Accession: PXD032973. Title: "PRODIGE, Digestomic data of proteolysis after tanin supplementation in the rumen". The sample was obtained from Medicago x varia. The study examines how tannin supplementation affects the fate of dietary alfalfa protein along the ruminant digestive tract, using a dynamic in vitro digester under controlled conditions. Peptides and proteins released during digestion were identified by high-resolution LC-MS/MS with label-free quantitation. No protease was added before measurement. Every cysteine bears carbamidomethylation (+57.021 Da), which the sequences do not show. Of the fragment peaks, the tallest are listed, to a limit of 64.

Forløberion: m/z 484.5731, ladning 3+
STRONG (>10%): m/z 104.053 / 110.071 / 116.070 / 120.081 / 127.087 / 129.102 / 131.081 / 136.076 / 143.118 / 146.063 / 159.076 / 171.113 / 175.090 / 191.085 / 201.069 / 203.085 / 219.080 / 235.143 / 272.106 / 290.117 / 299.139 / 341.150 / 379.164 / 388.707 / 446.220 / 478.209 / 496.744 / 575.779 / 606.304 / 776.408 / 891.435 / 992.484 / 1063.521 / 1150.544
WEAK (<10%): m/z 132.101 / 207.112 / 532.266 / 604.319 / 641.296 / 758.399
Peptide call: VAMSATDGLKRGMD
Chance of being right: 90%
Mods: none; Elemental formula: C58H102N18O21S2; Calculated monoisotopic mass: 1450.6908 Da; Precursor mass error: +4.6 ppm; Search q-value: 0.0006; Residues whose order the peaks leave open: V1-A2, G8-L9, R11-D14
Annotated peaks:
478.209,y4
606.304,y5
776.408,y7
388.707,y7++
891.435,y8
446.220,y8++
992.484,y9
496.744,y9++
1063.521,y10
532.266,y10++
1150.544,y11
575.779,y11++
641.296,y12++
171.113,b2
758.399,y7-H2O
143.118,a2
131.081,int SA-CO
159.076,int SA
175.090,int AM-CO
191.085,int MS-CO
201.069,int MS-H2O
203.085,int AM
219.080,int MS
272.106,int AMS-H2O
290.117,int AMS
104.053,imm M